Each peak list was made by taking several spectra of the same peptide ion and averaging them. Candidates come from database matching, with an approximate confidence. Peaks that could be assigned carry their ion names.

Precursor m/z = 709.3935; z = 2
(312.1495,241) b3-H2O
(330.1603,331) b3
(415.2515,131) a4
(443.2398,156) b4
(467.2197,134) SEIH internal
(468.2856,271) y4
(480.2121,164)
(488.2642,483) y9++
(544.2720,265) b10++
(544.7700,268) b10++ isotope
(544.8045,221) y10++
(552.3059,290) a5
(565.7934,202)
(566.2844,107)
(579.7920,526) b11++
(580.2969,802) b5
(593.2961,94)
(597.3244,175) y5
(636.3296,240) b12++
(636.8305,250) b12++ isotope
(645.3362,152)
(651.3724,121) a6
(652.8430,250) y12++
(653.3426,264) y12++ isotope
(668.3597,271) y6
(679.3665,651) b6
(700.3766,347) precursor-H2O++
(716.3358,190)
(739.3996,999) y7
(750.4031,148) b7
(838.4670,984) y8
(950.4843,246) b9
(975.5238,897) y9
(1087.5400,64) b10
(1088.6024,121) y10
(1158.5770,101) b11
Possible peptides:
1) LSEIHVAAEHALK | confident
Chemical formula: C63H104N18O19
Share of listed intensity explained: 92%

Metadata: Source species: Zea mays. These are CID spectra.